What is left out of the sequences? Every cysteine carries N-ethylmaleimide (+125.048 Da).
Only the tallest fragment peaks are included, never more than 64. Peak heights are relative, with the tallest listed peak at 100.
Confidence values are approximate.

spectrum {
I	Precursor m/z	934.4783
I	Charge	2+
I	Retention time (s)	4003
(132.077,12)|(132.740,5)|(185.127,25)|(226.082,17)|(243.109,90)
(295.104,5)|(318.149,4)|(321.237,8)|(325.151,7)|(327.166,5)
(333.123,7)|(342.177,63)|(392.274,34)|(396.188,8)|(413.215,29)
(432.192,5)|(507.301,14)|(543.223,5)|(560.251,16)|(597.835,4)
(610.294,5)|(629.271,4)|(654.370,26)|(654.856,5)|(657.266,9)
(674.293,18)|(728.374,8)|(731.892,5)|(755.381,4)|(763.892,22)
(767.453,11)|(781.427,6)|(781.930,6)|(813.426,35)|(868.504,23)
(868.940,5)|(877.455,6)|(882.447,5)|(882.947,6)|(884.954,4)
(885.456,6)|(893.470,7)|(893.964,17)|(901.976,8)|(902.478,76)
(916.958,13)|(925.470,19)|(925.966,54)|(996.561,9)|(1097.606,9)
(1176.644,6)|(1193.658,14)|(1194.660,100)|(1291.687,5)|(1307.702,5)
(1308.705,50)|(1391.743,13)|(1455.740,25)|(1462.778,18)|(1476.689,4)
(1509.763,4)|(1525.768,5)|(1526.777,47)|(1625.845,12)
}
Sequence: NQVAM(ox)NPTQTIFDAK(+8)R(+10)
Confidence: 99%
Modifications: oxidation on M5, a heavy SILAC label on K15 and a heavy SILAC label on R16; Intensity explained: 90%; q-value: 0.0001; From protein: Heat shock 70 kDa protein cognate 4 (Hsc70-4, P11147); Residues: 57-72; Precursor neutral mass: 1866.942 Da; Stretches of unproven order: none
Fragment annotation: 185.127 -> y1 | 321.237 -> y2 | 392.274 -> y3 | 507.301 -> y4 | 654.370 -> y5 | 767.453 -> y6 | 868.504 -> y7 | 996.561 -> y8 | 1097.606 -> y9 | 1194.660 -> y10 | 597.835 -> y10(2+) | 1308.705 -> y11 | 654.856 -> y11(2+) | 1455.740 -> y12 | 728.374 -> y12(2+) | 1526.777 -> y13 | 763.892 -> y13(2+) | 1625.845 -> y14 | 813.426 -> y14(2+) | 877.455 -> y15(2+) | 243.109 -> b2 | 342.177 -> b3 | 413.215 -> b4 | 560.251 -> b5 | 674.293 -> b6 | 1476.689 -> b13 | 1176.644 -> y10-H2O | 1291.687 -> y11-NH3 | 1391.743 -> y12-CH4SO | 1462.778 -> y13-CH4SO | 1509.763 -> y13-NH3 | 731.892 -> y13-CH4SO(2+) | 755.381 -> y13-NH3(2+) | 781.427 -> y14-CH4SO(2+) | 868.940 -> y15-NH3(2+) | 226.082 -> b2-NH3 | 325.151 -> b3-NH3 | 396.188 -> b4-NH3 | 543.223 -> b5-NH3 | 610.294 -> b6-CH4SO | 657.266 -> b6-NH3 | 902.478 -> parent-CH4SO(2+) | 925.470 -> parent-H2O(2+) | 925.966 -> parent-NH3(2+) | 318.149 -> VAM(ox) internal | 327.166 -> PTQ internal | 333.123 -> AM(ox)N internal | 432.192 -> VAM(ox)N internal | 781.930 -> y14-CH4SO(2+) iso1

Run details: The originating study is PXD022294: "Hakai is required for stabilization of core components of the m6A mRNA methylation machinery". The sample originates from Drosophila melanogaster. Sample conditions: strain: S2R+; material: cells; silac mix: Hakai knockdown (heavy) vs lacZ control knockdown (light), forward. Cleaved with trypsin. Acquisition: HCD on Q Exactive Plus.